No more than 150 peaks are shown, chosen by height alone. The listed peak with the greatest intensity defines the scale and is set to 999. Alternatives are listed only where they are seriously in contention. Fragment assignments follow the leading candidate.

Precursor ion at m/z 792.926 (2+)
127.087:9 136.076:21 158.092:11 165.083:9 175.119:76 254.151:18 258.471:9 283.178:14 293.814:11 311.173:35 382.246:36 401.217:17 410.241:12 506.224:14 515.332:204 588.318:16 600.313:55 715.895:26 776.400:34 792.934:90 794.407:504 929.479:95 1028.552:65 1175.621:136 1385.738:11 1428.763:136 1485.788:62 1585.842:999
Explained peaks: {"175.119": "y1 +R", "600.313": "y5", "929.479": "y8 +SNK", "1028.552": "y9 +V", "1175.621": "y10 +F", "588.318": "y10^2", "1428.763": "y13 +PGV", "1485.788": "y14 +G", "254.151": "b3 +VGP", "311.173": "b4 +G", "410.241": "b5 +V", "158.092": "y1-NH3", "283.178": "a4", "382.246": "a5", "792.934": "prec^2", "401.217": "int. PGVF"}
First choice: VGPGVFVSNKPQAER (0.99)
Molecular formula: C70H113N21O21
Monoisotopic mass: 1583.8420 Da
Share of listed intensity explained: 32%
Bond coverage: 9 of 14
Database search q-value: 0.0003
Neutral mass: 1583.837 Da

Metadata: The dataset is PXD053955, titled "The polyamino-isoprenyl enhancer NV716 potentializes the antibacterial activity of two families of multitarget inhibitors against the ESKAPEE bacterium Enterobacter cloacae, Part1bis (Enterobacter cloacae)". Derived from Enterobacter cloacae. Sample conditions: strain: ATCC 23355; material: cell lysate; extract: streptavidin enrichment of click-labelled proteins. Proteolytic enzyme: trypsin. The instrument was Q Exactive Plus. The peak lists were processed by MaxQuant, which moves fragments of known charge to their 1+ m/z.